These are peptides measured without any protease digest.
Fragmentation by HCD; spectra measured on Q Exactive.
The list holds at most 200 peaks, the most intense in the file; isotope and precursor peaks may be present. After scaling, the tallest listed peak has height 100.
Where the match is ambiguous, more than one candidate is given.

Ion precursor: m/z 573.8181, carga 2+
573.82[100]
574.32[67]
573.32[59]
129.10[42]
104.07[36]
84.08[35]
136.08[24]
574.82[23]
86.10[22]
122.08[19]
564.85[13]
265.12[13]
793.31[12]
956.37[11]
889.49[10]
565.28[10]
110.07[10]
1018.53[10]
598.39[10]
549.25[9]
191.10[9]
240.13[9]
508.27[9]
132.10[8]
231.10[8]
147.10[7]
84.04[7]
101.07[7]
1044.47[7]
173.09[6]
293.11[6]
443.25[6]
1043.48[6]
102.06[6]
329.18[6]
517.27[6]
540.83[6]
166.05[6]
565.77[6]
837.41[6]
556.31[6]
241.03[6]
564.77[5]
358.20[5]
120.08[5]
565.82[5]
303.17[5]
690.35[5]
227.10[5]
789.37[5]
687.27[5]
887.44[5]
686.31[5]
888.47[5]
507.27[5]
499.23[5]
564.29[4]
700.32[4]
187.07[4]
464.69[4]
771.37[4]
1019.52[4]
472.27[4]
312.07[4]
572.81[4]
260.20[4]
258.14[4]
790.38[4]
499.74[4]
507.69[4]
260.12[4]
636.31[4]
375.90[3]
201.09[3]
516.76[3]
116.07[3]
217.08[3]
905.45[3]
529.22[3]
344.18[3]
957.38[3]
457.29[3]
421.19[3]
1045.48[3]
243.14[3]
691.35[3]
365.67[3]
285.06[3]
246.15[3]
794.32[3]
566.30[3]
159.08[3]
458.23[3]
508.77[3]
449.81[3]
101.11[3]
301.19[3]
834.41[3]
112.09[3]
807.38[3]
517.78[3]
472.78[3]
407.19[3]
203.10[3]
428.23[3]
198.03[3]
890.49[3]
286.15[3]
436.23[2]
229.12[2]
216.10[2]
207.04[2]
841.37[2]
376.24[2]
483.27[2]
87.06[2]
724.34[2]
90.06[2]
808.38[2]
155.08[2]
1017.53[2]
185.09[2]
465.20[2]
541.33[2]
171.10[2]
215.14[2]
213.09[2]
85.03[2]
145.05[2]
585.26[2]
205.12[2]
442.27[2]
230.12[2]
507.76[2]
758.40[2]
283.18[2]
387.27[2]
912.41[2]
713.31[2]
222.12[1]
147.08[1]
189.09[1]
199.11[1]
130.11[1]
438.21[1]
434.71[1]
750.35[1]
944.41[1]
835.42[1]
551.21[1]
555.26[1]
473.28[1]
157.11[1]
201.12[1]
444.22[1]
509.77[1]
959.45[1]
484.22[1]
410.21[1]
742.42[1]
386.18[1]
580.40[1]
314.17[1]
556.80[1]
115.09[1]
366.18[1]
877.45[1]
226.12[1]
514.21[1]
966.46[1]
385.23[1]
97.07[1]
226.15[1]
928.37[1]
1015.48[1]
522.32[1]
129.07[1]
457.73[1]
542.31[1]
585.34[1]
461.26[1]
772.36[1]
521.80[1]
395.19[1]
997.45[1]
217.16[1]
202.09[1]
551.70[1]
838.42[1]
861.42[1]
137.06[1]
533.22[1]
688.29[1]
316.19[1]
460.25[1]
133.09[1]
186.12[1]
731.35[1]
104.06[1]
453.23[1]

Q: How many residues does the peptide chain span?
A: 9 residues in total.

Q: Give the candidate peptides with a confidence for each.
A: KEFNRPDKL
Posterior probability: 95%

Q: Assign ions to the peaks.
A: 132.10 (y1) | 260.20 (y2) | 742.42 (y6) | 889.49 (y7) | 1018.53 (y8) | 509.77 (y8^2) | 258.14 (b2) | 887.44 (b7) | 444.22 (b7^2) | 508.27 (b8^2) | 358.20 (y3-17) | 240.13 (b2-18) | 101.11 (a1) | 573.82 (precursor^2) | 84.04 (imm(E-18)) | 84.08 (imm(K-17)) | 86.10 (imm(L/I)) | 87.06 (imm(N)) | 102.06 (imm(E)) | 112.09 (imm(R-17)) | 120.08 (imm(F)) | 508.77 (b8^2 iso1) | 574.32 (precursor^2 iso1) | 890.49 (y7 iso1)

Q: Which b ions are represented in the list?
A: b2, b7 and b8.

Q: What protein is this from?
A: Zinc finger protein 341 (ZNF341, Q9BYN7), residues 662 to 670.

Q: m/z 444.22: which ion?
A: m/z 444.22 is assigned as b7^2, that is, the first 7 residues (KEFNRPD), charge 2+.